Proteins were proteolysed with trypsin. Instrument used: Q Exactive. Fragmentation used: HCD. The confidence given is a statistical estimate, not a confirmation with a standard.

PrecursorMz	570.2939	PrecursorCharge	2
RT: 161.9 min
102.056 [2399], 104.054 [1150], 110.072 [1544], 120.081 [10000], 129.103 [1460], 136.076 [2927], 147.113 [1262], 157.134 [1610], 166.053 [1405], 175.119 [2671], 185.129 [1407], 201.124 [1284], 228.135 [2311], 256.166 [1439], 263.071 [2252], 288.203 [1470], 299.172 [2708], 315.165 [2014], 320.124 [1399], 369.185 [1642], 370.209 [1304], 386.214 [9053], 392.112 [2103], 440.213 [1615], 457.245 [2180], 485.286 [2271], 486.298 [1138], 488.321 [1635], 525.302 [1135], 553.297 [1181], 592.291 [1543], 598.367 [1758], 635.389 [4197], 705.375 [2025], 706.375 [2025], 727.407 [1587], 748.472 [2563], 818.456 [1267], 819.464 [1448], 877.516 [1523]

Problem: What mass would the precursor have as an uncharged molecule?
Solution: 1138.573 Da; that is (m/z − 1.00728) times 2.

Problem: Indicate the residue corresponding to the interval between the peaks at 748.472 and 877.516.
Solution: The gap equals 129.044 and corresponds to glutamate (E), which has a residue mass of 129.043.

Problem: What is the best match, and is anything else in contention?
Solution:
  M(ox)DELFSLLR: 99%

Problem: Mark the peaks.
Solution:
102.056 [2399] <E immonium>, 104.054 [1150] <M immonium>, 110.072 [1544] <n/a>, 120.081 [10000] <F immonium>, 129.103 [1460] <n/a>, 136.076 [2927] <n/a>, 147.113 [1262] <n/a>, 157.134 [1610] <n/a>, 166.053 [1405] <n/a>, 175.119 [2671] <y(1)>, 185.129 [1407] <n/a>, 201.124 [1284] <n/a>, 228.135 [2311] <n/a>, 256.166 [1439] <n/a>, 263.071 [2252] <b(2)>, 288.203 [1470] <y(2)>, 299.172 [2708] <n/a>, 315.165 [2014] <n/a>, 320.124 [1399] <n/a>, 369.185 [1642] <n/a>, 370.209 [1304] <n/a>, 386.214 [9053] <n/a>, 392.112 [2103] <b(3)>, 440.213 [1615] <n/a>, 457.245 [2180] <n/a>, 485.286 [2271] <n/a>, 486.298 [1138] <n/a>, 488.321 [1635] <y(4)>, 525.302 [1135] <n/a>, 553.297 [1181] <n/a>, 592.291 [1543] <n/a>, 598.367 [1758] <n/a>, 635.389 [4197] <y(5)>, 705.375 [2025] <n/a>, 706.375 [2025] <n/a>, 727.407 [1587] <n/a>, 748.472 [2563] <y(6)>, 818.456 [1267] <n/a>, 819.464 [1448] <n/a>, 877.516 [1523] <y(7)>

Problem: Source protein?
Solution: MIF4G domain containing (MIF4GD, R4GJG3, Gallus gallus), residues 170 to 178.

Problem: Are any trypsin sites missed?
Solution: There are none.

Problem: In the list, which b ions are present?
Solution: b2 and b3.